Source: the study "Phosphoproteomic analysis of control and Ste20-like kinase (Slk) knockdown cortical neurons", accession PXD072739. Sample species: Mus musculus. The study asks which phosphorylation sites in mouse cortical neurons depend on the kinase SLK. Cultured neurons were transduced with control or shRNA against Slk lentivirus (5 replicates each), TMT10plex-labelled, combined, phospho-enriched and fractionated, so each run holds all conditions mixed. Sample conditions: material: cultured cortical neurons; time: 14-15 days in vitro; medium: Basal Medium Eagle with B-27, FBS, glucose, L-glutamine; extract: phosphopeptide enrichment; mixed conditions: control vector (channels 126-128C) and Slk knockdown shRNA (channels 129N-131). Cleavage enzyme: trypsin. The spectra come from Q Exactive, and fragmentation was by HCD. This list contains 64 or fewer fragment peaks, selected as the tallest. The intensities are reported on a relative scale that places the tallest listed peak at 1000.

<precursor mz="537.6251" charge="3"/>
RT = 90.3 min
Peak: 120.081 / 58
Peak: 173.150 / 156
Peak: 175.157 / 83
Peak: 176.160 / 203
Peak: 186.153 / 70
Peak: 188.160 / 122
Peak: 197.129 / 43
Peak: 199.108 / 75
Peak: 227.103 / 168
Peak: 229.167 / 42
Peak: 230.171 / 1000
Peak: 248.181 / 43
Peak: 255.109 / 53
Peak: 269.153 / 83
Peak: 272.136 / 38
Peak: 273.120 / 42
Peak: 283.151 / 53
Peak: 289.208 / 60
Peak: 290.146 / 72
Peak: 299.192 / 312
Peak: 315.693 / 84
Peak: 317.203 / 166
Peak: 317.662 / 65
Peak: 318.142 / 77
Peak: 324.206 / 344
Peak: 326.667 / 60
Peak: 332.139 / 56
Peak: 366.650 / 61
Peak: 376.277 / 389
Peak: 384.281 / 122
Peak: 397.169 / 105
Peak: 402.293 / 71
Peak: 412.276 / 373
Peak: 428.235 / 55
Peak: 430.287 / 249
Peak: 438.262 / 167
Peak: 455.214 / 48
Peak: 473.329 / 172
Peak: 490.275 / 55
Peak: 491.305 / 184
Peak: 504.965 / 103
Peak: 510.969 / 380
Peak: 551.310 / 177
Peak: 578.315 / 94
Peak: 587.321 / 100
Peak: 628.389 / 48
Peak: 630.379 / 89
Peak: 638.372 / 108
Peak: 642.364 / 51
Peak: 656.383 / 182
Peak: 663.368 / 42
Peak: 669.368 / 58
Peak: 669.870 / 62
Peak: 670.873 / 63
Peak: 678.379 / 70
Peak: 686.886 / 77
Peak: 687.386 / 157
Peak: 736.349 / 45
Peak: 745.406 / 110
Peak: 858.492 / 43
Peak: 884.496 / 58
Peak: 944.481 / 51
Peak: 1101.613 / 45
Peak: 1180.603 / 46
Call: [+229.1629]-S[+79.9663]LPELDRDK[+229.1629]
Confidence: 0.99
PTMs: a TMT 6/10/11-plex tag on the N-terminus, phosphorylation on S1 and a TMT 6/10/11-plex tag on K9
Molecular formula: C61[13C]8H118N15[15N]2O24P
Theoretical neutral mass: 1609.8482 Da
Intensity explained: 43%
Bonds covered: 6 of 8
Protein: Band 4.1-like protein 1 (Epb41l1, Q9Z2H5)
Species: Mus musculus
Assigned peaks: 376.277 y1; 491.305 y2; 324.206 y3(2+); 438.262 y5(2+); 1101.613 y7; 551.310 y7(2+); 397.169 b1; 736.349 b4; 630.379 y3-NH3; 315.693 y3-NH3(2+); 745.406 y4-NH3; 858.492 y5-NH3; 412.276 b2-H3PO4; 638.372 b4-H3PO4; 504.965 parent-H3PO4(3+); 455.214 internal PELD; 230.171 intact tag